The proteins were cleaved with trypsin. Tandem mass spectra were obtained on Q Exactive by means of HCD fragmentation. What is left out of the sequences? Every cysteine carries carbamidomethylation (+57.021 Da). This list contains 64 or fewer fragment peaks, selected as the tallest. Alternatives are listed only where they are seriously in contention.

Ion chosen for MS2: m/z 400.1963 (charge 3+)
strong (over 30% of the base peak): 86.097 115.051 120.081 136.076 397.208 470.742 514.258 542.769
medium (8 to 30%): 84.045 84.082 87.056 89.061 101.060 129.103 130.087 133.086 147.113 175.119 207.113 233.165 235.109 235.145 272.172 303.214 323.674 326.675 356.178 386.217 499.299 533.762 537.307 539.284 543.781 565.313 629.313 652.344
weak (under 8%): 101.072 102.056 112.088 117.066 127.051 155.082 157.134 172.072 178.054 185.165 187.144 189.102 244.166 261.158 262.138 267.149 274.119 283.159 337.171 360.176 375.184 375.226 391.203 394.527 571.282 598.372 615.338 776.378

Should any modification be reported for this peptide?
Modifications to report: none.

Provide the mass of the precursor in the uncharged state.
It comes to 1197.567 Da, via (m/z − 1.00728) × 3.

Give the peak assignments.
imm. F at 120.08 | y6²⁺ at 397.21 | y9²⁺ at 542.77 | y7²⁺ at 470.74 | y8²⁺ at 514.26 | b2 at 115.05 | a2 at 87.06 | int. SF-CO at 207.11 | y1 at 175.12 | y5²⁺ at 323.67 | int. SF at 235.11 | y9-H2O²⁺ at 533.76 | y5-NH3 at 629.31 | y10²⁺ at 571.28 | y6-NH3 at 776.38 | b3 at 172.07 | imm. R-NH3 at 112.09

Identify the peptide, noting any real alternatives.
GGGSFFSNNRR [near certain, 99%]

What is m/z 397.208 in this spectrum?
The ion at m/z 397.208 is y6²⁺, corresponding to the last 6 residues (FSNNRR), charge 2+.